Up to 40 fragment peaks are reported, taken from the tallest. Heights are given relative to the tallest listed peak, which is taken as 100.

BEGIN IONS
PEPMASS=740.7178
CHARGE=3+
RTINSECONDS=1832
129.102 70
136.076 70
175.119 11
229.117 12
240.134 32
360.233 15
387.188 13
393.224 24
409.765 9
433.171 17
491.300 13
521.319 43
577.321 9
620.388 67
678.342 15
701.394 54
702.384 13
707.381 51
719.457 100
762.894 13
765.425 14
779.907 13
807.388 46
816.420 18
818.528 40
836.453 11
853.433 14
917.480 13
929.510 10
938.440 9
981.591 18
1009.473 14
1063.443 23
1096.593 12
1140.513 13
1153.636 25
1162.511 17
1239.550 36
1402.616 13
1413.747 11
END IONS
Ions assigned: y(1) 175.119 | y(3) 393.224 | y(4) 521.319 | y(5) 620.388 | y(6) 719.457 | y(6)++ 360.233 | y(7) 818.528 | y(7)++ 409.765 | y(8) 981.591 | y(8)++ 491.300 | y(10) 1153.636 | y(10)++ 577.321 | y(12) 1413.747 | y(12)++ 707.381 | y(14)++ 853.433 | y(15)++ 917.480 | b(4) 387.188 | b(6) 678.342 | b(7) 807.388 | b(11) 1239.550 | b(12) 1402.616 | y(13)-H2O++ 762.894 | b(3)-H2O 240.134 | internal-PYGD 433.171 | imm. Y 136.076
Candidate peptides:
- GSLEKYEPYGDYVVVKFAR - 99%
Modifications: none
Formula: C104H154N24O30
Monoisotopic mass: 2219.1263 Da
Error: +2.4 ppm
Matched intensity: 70%
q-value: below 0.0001
Precursor neutral mass: 2219.132 Da
Further peaks fit a co-eluting peptide: STDGGRTWSDVKIAIDDSKIDPSLGATR, 4+, precursor 741.13. Ions: y(7) 701.394 | y(8) 816.420 | y(9) 929.510 | b(10) 1063.443 | b(11) 1162.511

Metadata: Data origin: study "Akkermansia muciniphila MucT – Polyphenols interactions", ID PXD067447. The sample was taken from Akkermansia muciniphila ATCC BAA-835. Conditions of this sample: strain: MucT (ATCC BAA-835); material: cells; medium: basal medium; treatment: vehicle control; time: 21 h. Proteins were subjected to digestion with trypsin. For these measurements the instrument was Orbitrap Exploris 480 and fragmentation was done by HCD.